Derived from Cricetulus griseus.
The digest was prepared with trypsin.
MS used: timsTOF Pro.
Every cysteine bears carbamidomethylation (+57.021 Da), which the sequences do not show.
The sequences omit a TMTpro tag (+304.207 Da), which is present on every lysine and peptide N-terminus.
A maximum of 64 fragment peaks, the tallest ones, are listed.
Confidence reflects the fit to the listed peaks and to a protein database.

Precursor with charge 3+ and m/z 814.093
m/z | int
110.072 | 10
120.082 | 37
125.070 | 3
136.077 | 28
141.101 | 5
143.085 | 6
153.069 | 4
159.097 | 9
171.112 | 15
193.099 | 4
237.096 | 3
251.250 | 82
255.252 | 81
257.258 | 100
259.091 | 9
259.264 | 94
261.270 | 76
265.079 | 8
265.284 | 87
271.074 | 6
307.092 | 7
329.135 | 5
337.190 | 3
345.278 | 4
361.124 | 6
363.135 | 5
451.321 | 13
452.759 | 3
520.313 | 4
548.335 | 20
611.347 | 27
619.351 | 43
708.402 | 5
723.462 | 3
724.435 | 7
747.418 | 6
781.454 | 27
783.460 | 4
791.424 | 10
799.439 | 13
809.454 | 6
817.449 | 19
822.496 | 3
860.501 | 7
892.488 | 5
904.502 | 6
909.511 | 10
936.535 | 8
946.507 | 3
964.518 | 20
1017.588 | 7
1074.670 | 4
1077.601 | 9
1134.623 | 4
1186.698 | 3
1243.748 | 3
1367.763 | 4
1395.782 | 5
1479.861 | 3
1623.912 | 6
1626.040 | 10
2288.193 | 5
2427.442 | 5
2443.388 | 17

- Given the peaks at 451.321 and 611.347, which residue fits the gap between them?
  Gap: 160.026 | Match: cysteine (C) with carbamidomethylation | Residue mass: 160.031

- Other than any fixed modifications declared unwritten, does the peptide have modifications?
  Yes, this peptide has oxidation on M11.

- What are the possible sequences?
  * GWAPTFIGYSM(ox)QGLCK 0.99

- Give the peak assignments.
  b3 619.351, F immonium 120.082, Y immonium 136.077, y2 611.347, y4 781.454, b6 964.518, b5 817.449, b5-H2O 799.439, y1 451.321, y5 909.511, b7 1077.601, y3 724.435, y5-NH3 892.488, int(SM(ox)Q) 363.135, b8 1134.623, a2 520.313, b6-H2O 946.507
Likely also present: GSEVNIIGIGTSVVTCPK [z=3] - y3 708.402, b5 791.424, y4 809.454, b6 904.502, b7 1017.588